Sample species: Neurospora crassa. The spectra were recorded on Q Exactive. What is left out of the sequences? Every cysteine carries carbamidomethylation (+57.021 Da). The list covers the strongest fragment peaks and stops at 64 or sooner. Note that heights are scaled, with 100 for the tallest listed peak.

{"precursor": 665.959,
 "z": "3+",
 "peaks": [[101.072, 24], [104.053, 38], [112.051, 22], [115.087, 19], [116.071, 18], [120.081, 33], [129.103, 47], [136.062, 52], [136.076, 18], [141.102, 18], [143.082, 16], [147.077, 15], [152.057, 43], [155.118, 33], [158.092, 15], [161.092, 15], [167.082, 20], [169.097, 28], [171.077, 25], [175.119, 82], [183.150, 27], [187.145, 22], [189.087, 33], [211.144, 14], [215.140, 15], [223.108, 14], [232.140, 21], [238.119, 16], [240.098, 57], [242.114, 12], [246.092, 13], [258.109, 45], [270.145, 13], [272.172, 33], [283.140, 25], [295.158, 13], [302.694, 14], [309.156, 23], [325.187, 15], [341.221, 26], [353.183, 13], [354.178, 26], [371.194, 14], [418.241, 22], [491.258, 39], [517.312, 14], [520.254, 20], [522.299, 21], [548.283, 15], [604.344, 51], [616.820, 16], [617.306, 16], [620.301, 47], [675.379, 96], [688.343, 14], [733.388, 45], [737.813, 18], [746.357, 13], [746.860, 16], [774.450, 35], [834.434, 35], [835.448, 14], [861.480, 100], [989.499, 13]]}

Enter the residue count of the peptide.
Number of residues: 18.

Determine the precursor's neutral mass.
1994.855 Da [(m/z − 1.00728) × 3].

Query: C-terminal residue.
Arginine [R].

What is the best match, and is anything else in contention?
PANAPS[+79.9663]PAMNMTLESQTR
How sure: confident

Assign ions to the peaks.
ion	m/z
y(1)	175.119
y(4)	491.258
y(5)	620.301
y(6)	733.388
y(7)	834.434
b(2)	169.097
b(3)	283.140
b(4)	354.178
y(1)-NH3	158.092
b(6)-H3PO4	520.254
b(7)-H3PO4	617.306
b(8)-H3PO4	688.343
a(2)	141.102
Q immonium	101.072
M immonium	104.053
y(7) iso1	835.448